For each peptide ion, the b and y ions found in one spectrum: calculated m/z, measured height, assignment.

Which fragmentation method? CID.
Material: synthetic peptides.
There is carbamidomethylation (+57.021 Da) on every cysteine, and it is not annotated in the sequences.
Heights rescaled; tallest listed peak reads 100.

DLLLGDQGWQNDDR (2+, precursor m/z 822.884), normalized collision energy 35
-----
290.146[8] <y2>
342.202[29] <b3>
405.173[6] <y3>
455.286[15] <b4>
509.720[1] <y8++>
512.308[6] <b5>
519.216[27] <y4>
595.745[3] <y10++>
627.335[9] <b6>
647.274[40] <y5>
652.287[58] <y11++>
708.829[57] <y12++>
755.393[16] <b7>
765.371[3] <y13++>
812.415[7] <b8>
833.354[17] <y6>
890.375[49] <y7>
998.494[21] <b9>
1018.434[21] <y8>
1126.553[16] <b10>
1133.461[19] <y9>
1190.482[100] <y10>
1240.596[5] <b11>
1303.566[24] <y11>
1355.623[5] <b12>
1416.650[2] <y12>
1470.650[3] <b13>
-----

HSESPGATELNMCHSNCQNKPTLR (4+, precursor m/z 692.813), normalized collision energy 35
-----
225.098[5] <b2>
288.203[1] <y2>
298.127[1] <b6++>
307.703[1] <y5++>
333.646[1] <b7++>
339.515[1] <y8+++>
354.141[2] <b3>
384.170[2] <b8++>
441.173[7] <b4>
448.691[3] <b9++>
452.226[3] <y11+++>
486.303[35] <y4>
505.233[5] <b10++>
505.570[3] <y12+++>
508.769[3] <y8++>
538.226[1] <b5>
549.250[8] <y13+++>
562.254[2] <b11++>
565.790[4] <y9++>
587.264[16] <y14+++>
595.247[6] <b6>
609.306[18] <y10++>
614.398[6] <y5>
624.959[34] <y15+++>
627.775[6] <b12++>
638.251[3] <b17+++>
666.284[15] <b7>
667.973[4] <y16+++>
677.836[14] <y11++>
680.937[5] <b18+++>
701.656[4] <y17+++>
707.790[1] <b13++>
725.335[4] <y18+++>
728.441[7] <y6>
744.342[5] <y19+++>
757.851[38] <y12++>
767.332[6] <b8>
776.693[100] <y20+++>
794.000[3] <b21+++>
805.704[42] <y21+++>
819.835[1] <b15++>
823.371[36] <y13++>
848.718[10] <y22+++>
856.500[2] <y7>
865.378[3] <b23+++>
876.857[3] <b16++>
877.728[53] <y23+++>
880.393[82] <y14++>
896.374[20] <b9>
936.935[42] <y15++>
956.872[2] <b17++>
1001.456[19] <y16++>
1009.458[5] <b10>
1016.531[2] <y8>
1020.901[5] <b18++>
1051.980[17] <y17++>
1077.923[7] <b19++>
1087.499[3] <y18++>
1116.009[7] <y19++>
1123.501[4] <b11>
1164.536[10] <y20++>
1208.052[2] <y21++>
1217.606[2] <y10>
1254.542[1] <b12>
-----

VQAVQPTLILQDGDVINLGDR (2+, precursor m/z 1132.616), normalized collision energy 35
-----
347.167[7] <y3>
398.240[9] <b4>
460.251[7] <y4>
526.298[14] <b5>
537.265[1] <y10++>
574.294[32] <y5>
687.378[30] <y6>
724.399[4] <b7>
786.447[18] <y7>
821.444[2] <y15++>
837.483[13] <b8>
869.970[17] <y16++>
901.474[5] <y8>
934.000[11] <y17++>
950.567[22] <b9>
958.495[35] <y9>
983.534[5] <y18++>
1019.052[12] <y19++>
1063.651[14] <b10>
1073.522[37] <y10>
1083.082[2] <y20++>
1191.710[9] <b11>
1201.581[34] <y11>
1306.737[11] <b12>
1314.665[92] <y12>
1363.758[2] <b13>
1427.749[45] <y13>
1478.785[5] <b14>
1540.833[10] <y14>
1577.853[9] <b15>
1641.881[4] <y15>
1690.937[13] <b16>
1738.933[100] <y16>
1804.980[3] <b17>
1866.992[18] <y17>
1918.064[7] <b18>
1966.060[2] <y18>
-----